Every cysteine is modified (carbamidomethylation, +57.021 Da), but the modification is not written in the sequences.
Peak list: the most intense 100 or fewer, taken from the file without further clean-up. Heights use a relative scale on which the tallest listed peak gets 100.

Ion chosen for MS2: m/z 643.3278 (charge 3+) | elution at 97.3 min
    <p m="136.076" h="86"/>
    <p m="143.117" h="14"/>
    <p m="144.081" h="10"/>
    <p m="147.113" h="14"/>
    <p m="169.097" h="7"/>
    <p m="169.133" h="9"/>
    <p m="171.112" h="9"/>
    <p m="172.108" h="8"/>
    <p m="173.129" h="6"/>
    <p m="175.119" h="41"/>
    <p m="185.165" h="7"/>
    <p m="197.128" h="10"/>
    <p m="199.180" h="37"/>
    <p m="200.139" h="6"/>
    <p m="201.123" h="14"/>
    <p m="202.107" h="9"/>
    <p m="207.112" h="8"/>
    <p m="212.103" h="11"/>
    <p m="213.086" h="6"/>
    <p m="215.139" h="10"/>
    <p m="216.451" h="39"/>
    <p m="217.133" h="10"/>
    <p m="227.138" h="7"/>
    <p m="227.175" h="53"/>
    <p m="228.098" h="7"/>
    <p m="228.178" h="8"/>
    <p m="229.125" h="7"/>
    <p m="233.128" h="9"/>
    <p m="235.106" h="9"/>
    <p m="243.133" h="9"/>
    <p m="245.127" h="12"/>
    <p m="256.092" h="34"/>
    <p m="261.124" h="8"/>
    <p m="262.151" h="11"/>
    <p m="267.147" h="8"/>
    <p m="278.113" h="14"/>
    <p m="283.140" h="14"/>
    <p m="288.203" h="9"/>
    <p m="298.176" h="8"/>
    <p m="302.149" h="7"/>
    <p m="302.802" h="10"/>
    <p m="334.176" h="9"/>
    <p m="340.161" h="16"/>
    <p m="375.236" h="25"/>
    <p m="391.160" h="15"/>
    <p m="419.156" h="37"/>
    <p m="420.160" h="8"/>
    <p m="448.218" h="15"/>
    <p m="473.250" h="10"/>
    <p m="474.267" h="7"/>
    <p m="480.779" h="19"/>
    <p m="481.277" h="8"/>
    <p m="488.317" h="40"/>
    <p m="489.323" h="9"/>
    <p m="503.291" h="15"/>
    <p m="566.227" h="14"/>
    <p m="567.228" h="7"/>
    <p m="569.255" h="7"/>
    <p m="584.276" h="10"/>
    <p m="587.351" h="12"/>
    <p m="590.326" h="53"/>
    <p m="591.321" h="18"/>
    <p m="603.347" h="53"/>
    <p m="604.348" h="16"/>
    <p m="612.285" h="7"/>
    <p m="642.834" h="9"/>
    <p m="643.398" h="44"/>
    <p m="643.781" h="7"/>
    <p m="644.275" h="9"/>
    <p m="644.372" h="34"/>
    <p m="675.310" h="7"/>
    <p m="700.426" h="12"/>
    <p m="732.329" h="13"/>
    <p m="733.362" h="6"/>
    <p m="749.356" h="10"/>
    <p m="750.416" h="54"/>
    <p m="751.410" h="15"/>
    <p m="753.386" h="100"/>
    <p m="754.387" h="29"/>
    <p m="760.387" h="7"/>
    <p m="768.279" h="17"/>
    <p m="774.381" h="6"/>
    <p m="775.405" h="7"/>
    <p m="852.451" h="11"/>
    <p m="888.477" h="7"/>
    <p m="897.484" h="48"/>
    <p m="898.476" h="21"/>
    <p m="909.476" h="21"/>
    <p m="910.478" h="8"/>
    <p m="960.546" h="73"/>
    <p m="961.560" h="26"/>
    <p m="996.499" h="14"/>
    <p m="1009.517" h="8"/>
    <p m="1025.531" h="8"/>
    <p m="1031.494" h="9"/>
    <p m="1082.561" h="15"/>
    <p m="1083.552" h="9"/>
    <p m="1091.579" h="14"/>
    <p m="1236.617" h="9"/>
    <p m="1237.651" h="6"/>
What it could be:
1) VAYNPFGPGQFFDLSIR - confident, 99%
PTMs: none
Formula: C92H130N22O24
Error: -0.7 ppm
Cleavages seen: 14 of 16
Fragment matches: 136.08 imm Y, 750.42 y6, 603.35 y5, 897.48 y7, 175.12 y1, 488.32 y4, 375.24 y3, 340.16 internal GPGQ, 604.35 y5 isotope, 1082.56 y9, 448.22 b4, 143.12 a2, 283.14 internal PGQ, 732.33 b7-NH3, 212.10 internal GPG, 749.36 b7, 1236.62 y11, 171.11 b2, 489.32 y4 isotope, 288.20 y2, 334.18 b3, 1031.49 b10, 1025.53 y8, 675.31 b6-NH3, 302.15 internal PFG

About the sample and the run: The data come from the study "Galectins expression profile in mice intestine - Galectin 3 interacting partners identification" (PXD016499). Sample species: Mus musculus. The sample: strain: C57BL/6; material: jejunum enterocytes. Peptides were generated by digestion with trypsin. Precursor fragmentation: HCD.